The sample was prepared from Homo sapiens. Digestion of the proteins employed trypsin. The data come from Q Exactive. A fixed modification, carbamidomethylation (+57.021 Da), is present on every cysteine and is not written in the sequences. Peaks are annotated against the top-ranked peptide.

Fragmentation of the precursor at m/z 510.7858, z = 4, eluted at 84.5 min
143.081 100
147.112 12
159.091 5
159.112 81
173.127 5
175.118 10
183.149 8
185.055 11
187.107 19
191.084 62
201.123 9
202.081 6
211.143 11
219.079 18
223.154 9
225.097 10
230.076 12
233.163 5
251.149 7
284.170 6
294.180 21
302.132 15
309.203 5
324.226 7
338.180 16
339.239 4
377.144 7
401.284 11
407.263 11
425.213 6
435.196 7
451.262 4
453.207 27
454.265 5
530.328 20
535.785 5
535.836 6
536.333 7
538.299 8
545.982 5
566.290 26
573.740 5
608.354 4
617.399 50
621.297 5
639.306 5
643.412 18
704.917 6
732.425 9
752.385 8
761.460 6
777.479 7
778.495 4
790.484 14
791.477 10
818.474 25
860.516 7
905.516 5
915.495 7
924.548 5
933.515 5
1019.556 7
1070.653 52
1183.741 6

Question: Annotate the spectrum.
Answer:
147.112: y(1) +K
294.180: y(2) +F
407.263: y(3) +L
617.399: y(5) +PL
309.203: y(5)++
732.425: y(6) +D
860.516: y(7) +K
1070.653: y(9) +PL
535.836: y(9)++
1183.741: y(10) +I
818.474: y(14)++
545.982: y(14)+++
219.079: b(2) +SM
191.084: a(2)
302.132: int SVD
324.226: int IPL
338.180: int LSH
339.239: int PLK
451.262: int LSHI
453.207: int DLSH
454.265: int PLKD
536.333: y(9)++ iso1

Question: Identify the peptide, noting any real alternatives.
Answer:
  SMSVDLSHIPLKDPLLFK 99%

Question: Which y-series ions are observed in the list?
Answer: y1, y2, y3, y5, y6, y7, y9, y10 and y14.

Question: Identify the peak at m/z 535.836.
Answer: m/z 535.836 is assigned as y(9)++, that is, the last 9 residues (PLKDPLLFK), charge 2+.

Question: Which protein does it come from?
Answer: Bridge-like lipid transfer protein family member 3B (BLTP3B, A0JNW5), residues 933 to 950.